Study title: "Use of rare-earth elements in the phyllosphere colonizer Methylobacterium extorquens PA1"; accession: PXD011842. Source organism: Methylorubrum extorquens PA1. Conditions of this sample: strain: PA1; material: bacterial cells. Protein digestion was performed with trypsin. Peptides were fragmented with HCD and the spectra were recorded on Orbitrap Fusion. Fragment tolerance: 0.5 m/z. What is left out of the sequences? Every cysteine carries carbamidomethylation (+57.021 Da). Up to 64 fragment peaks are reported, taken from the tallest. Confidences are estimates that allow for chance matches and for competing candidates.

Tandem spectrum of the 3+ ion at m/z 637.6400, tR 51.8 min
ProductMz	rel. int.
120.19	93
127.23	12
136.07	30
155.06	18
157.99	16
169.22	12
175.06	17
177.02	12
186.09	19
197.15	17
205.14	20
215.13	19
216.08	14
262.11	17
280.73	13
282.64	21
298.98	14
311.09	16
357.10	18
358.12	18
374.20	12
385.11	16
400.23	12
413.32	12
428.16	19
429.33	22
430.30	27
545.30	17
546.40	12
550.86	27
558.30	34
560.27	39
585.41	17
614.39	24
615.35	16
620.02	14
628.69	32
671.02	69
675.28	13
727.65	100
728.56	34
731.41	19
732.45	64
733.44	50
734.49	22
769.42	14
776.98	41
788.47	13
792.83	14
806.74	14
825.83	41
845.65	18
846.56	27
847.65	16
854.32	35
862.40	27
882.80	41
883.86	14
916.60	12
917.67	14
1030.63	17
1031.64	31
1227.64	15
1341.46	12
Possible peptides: {"FGGPVILNCDYDGERAK": 0.99}
Modified residues: only the fixed ones
Elemental formula: C83H127N23O27S
Calculated mass: 1909.8992 Da
Precursor mass error: -0.6 ppm
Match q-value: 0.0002
Source protein: Alkene reductase (KEC54_11700, A0A2N9AT55)
Protein's organism: Methylorubrum extorquens
Order taken from the database: F1-G2, N8-Y11, G13-E14, R15-K17
Annotated peaks:
  120.19 F immonium
  136.07 Y immonium
  177.02 a2
  205.14 b2
  262.11 b3
  280.73 y5++
  374.20 y3
  550.86 y14+++
  560.27 y5
  614.39 y10++
  671.02 y11++
  675.28 y6
  727.65 y12++
  769.42 b14++
  776.98 y13++
  825.83 y14++
  854.32 y15++
  882.80 y16++ or b16++
  1227.64 y10